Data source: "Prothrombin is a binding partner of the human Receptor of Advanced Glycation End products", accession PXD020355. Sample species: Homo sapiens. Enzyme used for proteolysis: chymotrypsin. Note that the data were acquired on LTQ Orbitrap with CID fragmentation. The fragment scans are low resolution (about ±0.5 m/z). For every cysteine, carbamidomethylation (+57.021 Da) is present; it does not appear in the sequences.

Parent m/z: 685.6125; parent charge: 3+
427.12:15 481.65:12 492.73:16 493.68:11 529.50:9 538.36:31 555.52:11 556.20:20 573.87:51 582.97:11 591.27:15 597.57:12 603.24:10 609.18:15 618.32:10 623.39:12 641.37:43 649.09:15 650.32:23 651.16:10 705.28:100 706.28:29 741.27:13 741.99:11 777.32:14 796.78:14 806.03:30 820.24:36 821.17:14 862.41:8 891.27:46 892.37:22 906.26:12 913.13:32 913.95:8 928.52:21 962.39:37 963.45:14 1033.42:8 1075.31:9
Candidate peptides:
* ETTLEKCCAAADPHECY | very high
Mods: only the fixed ones
Elemental formula: C83H127N23O32S3
Error: -1.1 ppm
Intensity explained: 68%
Bond coverage: 9 of 16
Source protein: Albumin (ALB, P02768)
Organism: Homo sapiens
Measured neutral mass: 2053.816 Da
Stretches of unproven order: E1-T2, T3-L4, K6-C7, P13-Y17
Fragment ions: 427.12 = b4-H2O, 481.65 = y8++, 538.36 = b9-H2O++, 556.20 = b5-H2O, 573.87 = b10-H2O++, 582.97 = b10++, 597.57 = y10++, 609.18 = y15+++ or b11-H2O++, 618.32 = b11++, 705.28 = y5, 706.28 = y5 isotope, 741.27 = y12++, 806.03 = y13++, 820.24 = y6, 821.17 = y6 isotope, 891.27 = y7, 892.37 = y7 isotope, 913.13 = y15++, 928.52 = b16-H2O++, 962.39 = y8, 1033.42 = y9